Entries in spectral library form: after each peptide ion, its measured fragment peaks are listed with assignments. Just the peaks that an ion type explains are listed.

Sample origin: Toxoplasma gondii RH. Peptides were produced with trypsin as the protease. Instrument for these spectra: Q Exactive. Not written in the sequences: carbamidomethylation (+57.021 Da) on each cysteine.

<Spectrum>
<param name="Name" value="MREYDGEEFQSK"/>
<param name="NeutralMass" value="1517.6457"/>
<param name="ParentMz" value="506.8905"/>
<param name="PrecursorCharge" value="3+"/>
<mz>120.081 129.102 130.087 136.076 147.113 216.135 234.145 271.122 288.151 344.193 345.177 362.203 417.193 509.273 552.260 580.253 620.306 638.315 695.282 752.303 881.345</mz>
<abundance>56 100 47 56 58 9 38 20 11 13 30 10 19 31 14 15 12 32 37 37 14</abundance>
<annotation>"immonium F" "y1-H2O" "y1-NH3" "immonium Y" "y1" "y2-H2O" "y2" "b2-NH3" "b2" "y3-H2O" "y3-NH3" "y3" "b3" "y4" "a4" "b4" "y5-H2O" "y5" "b5" "b6" "b7"</annotation>
</Spectrum>
Estimated probability: 99%

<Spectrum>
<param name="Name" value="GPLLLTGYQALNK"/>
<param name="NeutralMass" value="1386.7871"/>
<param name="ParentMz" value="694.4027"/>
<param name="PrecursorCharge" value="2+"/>
<mz>101.071 127.087 129.102 130.087 136.076 147.113 155.082 183.149 211.145 240.171 244.131 250.156 261.155 268.166 292.131 349.153 353.255 374.241 381.249 420.191 445.278 450.200 573.338 736.405 793.421 894.470 1007.551 1120.634</mz>
<abundance>12 63 21 5 31 22 100 16 13 20 5 5 17 95 9 5 48 15 26 11 19 4 4 4 24 36 26 10</abundance>
<annotation>"immonium Q" "a2" "y1-H2O" "y1-NH3" "immonium Y" "y1" "b2" "int(PL-CO)" "int(PL)" "a3" "y2-NH3" "b3-H2O" "y2" "b3" "int(YQ)" "int(GYQ)" "a4" "y3" "b4" "int(GYQA)" "y4" "int(TGYQ)" "y5" "y6" "y7" "y8" "y9" "y10"</annotation>
</Spectrum>
Estimated probability: 99%

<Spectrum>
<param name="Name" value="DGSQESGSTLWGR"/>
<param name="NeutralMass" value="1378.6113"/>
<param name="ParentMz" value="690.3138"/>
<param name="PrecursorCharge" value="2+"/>
<mz>101.071 102.055 145.061 158.093 159.092 173.056 175.119 198.088 216.098 232.096 232.141 242.077 258.109 260.087 370.136 418.221 517.192 531.302 551.768 632.351 719.383 776.406 845.420 863.440 992.482 1103.505</mz>
<abundance>19 6 17 7 7 27 30 10 20 8 48 25 12 13 16 47 6 17 9 21 17 50 9 100 52 9</abundance>
<annotation>"immonium Q" "immonium E" "a2" "y1-NH3" "immonium W" "b2" "y1" "int(SQ-H2O)" "int(SQ)" "a3" "y2" "b3-H2O" "int(QE)" "b3" "b4-H2O" "y3" "b5" "y4" "y10-H2O++" "y5" "y6" "y7" "y8-H2O" "y8" "y9" "y10-NH3"</annotation>
</Spectrum>
Estimated probability: 99%

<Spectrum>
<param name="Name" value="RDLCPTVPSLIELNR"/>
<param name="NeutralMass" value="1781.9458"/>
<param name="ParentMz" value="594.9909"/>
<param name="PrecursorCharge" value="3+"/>
<mz>157.098 167.082 175.119 185.092 280.167 298.177 385.221 402.246 531.294 545.251 644.372 725.343 743.358 757.454 814.425 842.416 844.491 923.521 941.545</mz>
<abundance>9 9 16 17 15 8 18 30 31 55 39 49 29 28 49 21 36 7 100</abundance>
<annotation>"int(PS-CO)" "int(PS-H2O)" "y1" "int(PS)" "int(PTV-H2O)" "int(PTV)" "b3" "y3" "y4" "b4" "y5" "b6-H2O" "b6" "y6" "a7" "b7" "y7" "y8-H2O" "y8"</annotation>
</Spectrum>
Estimated probability: 99%

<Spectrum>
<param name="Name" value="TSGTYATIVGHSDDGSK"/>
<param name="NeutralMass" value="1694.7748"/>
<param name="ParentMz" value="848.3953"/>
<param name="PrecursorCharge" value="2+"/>
<mz>129.102 130.086 136.076 147.113 159.077 161.092 171.077 189.087 228.098 237.124 246.109 265.119 291.167 304.130 318.146 322.140 329.146 336.155 347.156 406.194 482.224 492.211 510.220 521.223 563.247 581.258 608.253 664.293 727.302 745.313 777.377 784.317 802.334 883.396 901.402 1014.487 1097.531 1115.535 1168.568 1186.572 1349.636</mz>
<abundance>9 7 28 12 7 17 10 22 27 8 12 7 30 11 11 6 28 10 18 22 6 18 6 10 20 6 39 10 6 32 6 12 100 13 78 32 12 57 14 51 18</abundance>
<annotation>"y1-H2O" "y1-NH3" "immonium Y" "y1" "int(GT)" "a2" "b2-H2O" "b2" "b3-H2O" "int(TY-CO)" "b3" "int(TY)" "y3" "int(GTY-H2O)" "int(TYA-H2O)" "int(GTY)" "b4-H2O" "int(TYA)" "b4" "y4" "a5" "b5-H2O" "b5" "y5" "b6-H2O" "b6" "y6" "b7-H2O" "y7-H2O" "y7" "b8-H2O" "y8-H2O" "y8" "y9-H2O" "y9" "y10" "y11-H2O" "y11" "y12-H2O" "y12" "y13"</annotation>
</Spectrum>
Estimated probability: 99%

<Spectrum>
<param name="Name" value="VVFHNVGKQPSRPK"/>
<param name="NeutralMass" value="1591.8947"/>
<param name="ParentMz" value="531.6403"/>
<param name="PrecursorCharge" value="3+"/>
<mz>110.071 120.081 129.103 171.150 186.125 199.144 257.139 285.134 292.679 341.194 347.705 348.197 399.179 487.301 584.352 597.317 624.351 695.382 697.889 712.414 881.501 897.527 1110.631</mz>
<abundance>46 17 41 63 15 23 4 31 5 12 5 13 15 6 100 7 13 15 10 11 6 18 13</abundance>
<annotation>"immonium H" "immonium F" "y1-H2O" "a2" "int(GK)" "b2" "int(FH-CO)" "int(FH)" "y5++" "int(PSR)" "y6-H2O++" "y6-NH3++" "int(FHN)" "y4" "y5" "b5" "y11++" "y6-NH3" "y12++" "y6" "b8" "y8" "y10"</annotation>
</Spectrum>
Estimated probability: 99%